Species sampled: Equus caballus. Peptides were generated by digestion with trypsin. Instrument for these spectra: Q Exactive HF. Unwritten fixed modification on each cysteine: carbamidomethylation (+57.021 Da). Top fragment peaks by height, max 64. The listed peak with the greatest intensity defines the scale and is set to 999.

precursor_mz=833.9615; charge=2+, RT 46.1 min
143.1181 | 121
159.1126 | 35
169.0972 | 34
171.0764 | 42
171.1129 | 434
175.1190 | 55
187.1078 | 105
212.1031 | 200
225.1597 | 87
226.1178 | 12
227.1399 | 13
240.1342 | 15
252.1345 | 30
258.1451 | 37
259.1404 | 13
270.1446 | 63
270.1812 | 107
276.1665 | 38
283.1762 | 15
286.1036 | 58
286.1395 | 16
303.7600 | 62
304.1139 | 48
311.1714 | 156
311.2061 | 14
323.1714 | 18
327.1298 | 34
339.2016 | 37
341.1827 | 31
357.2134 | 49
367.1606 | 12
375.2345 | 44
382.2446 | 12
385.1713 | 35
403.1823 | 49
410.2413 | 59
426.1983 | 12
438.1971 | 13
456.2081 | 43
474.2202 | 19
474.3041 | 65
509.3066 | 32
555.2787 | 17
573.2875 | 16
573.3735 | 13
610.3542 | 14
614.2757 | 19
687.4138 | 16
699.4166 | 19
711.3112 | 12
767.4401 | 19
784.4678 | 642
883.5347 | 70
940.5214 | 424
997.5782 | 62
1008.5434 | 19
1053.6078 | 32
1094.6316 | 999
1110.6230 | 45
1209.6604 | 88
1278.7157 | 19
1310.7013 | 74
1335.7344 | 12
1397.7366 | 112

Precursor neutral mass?
Multiplying (m/z − 1.00728) by 2 gives a neutral mass of 1665.908 Da.

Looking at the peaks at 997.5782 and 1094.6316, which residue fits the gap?
The peaks are 97.0534 apart, matching proline (P) with residue mass 97.0528.

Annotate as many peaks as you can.
y1+ +R 175.12 | y2+ +T 276.17 | y3+ +V 375.23 | y4+ +V 474.30 | y5+ +V 573.37 | y6+ +N 687.41 | y7+ +P 784.47 | y8+ +V 883.53 | y9+ +N 997.58 | y10+ +P 1094.63 | y11+ +D 1209.66 | y12+ +T 1310.70 | y13+ +S 1397.74 | b2+ +VA 171.11 | b3+ +V 270.18 | b4+ +S 357.21 | b6+ +TD 573.29 | y2-NH3+ 259.14 | y7-NH3+ 767.44 | b4-H2O+ 339.20 | b6-H2O+ 555.28 | a2+ 143.12 | VS-CO internal 159.11 | VS-H2O internal 169.10 | VS internal 187.11 | PN internal 212.10 | AVS-H2O internal 240.13 | AVS internal 258.15 | STD-H2O internal 286.10 | STD internal 304.11 | PNV internal 311.17 | DPN internal 327.13 | VSTD internal 403.18 | VPNV internal 410.24 | DPNV internal 426.20 | PNVVV internal 509.31 | PNVVVT internal 610.35

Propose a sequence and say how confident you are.
VAVSTDPNVPNVVVTR - 99%

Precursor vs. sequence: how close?
With a calculated m/z of 833.9598, the error comes to +2.1 ppm.

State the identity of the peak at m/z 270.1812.
Identity of m/z 270.1812: b3+ - the first 3 residues (VAV), charge 1+.

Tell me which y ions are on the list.
y1, y2, y3, y4, y5, y6, y7, y8, y9, y10, y11, y12 and y13.